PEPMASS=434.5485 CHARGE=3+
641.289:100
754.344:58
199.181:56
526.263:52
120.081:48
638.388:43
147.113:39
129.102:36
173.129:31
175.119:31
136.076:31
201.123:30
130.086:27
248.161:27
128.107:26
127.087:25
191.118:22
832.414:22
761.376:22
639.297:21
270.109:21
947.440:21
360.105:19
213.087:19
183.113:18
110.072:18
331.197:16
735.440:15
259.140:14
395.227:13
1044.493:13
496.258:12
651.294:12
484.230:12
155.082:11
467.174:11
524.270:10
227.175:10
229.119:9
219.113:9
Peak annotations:
Imm-H: 110.072
Imm-F: 120.081
y1-18: 129.102
y1-17: 130.086
y1: 147.113
a2: 173.129
b2-18: 183.113
b2: 201.123
internal GPD: 270.109
y4: 496.258
y7: 761.376
y8: 832.414
y9: 947.440
y10: 1044.493
Interpretation: VTGPDAGAHFAMK (99%)
PTMs: none
Formula: C57H88N16O17S
Calculated mass: 1300.6234 Da
Backbone bonds with an ion: 7 of 12
Observed mass: 1300.624 Da

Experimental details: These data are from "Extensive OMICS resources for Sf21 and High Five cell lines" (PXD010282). Organisms in this study: Spodoptera frugiperda and Trichoplusia ni. Recorded for this sample: strain: Sf21; material: cells; extract: tryptic peptides, high pH reversed-phase prefractionated; method: MaxQuant Andromeda peak list, HCD FTMS. Proteolytic enzyme: trypsin. The peak lists were processed by MaxQuant, which moves fragments of known charge to their 1+ m/z.